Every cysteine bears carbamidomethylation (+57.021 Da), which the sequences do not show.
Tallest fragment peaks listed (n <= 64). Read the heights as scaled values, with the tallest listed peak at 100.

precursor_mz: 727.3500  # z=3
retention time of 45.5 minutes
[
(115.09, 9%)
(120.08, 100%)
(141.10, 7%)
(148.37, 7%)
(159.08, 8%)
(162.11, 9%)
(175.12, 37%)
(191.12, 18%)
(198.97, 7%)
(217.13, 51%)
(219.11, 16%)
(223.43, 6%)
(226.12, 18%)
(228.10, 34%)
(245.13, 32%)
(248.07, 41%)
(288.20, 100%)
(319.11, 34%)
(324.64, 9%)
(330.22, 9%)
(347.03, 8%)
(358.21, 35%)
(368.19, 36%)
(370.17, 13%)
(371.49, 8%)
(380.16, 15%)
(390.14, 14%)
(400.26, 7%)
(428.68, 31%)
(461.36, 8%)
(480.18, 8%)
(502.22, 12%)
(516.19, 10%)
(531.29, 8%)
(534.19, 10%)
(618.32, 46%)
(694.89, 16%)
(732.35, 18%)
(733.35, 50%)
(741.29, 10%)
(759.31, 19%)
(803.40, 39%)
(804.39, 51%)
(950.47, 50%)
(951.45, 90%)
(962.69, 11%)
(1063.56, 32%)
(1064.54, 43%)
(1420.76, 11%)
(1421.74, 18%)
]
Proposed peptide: SCAASGPQPFLLFAN(+0.98)SQDIR (prob. 0.98)
PTMs: deamidation on N15
Theoretical neutral mass: 2179.0368 Da
Precursor error: -4.0 ppm
Taxon: Homo sapiens
Neutral mass: 2179.028 Da
Residues the ladder does not order: S1-C2, S5-G6, P7-Q8, P9-L11, Q17-D18
Annotated peaks: 120.08: immonium F; 159.08: internal AS; 175.12: y1; 191.12: internal FA-CO; 217.13: internal PF-CO; 219.11: internal FA; 226.12: internal PQ; 245.13: internal PF; 248.07: b2; 288.20: y2; 319.11: b3; 358.21: internal PFL; 370.17: internal SGPQ; 390.14: b4; 516.19: b6-H2O; 531.29: y4; 534.19: b6; 618.32: y5; 733.35: y6; 741.29: b8-H2O; 759.31: b8; 804.39: y7; 951.45: y8; 1064.54: y9; 1421.74: y12

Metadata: The sample under study is from Homo sapiens. The sample: material: urine; clinical group: healthy; extract: protein fraction (ultrafiltration retentate, digested); fraction: fraction 3-5; method: LC-MS/MS, Q Exactive. Peptides were fragmented with HCD.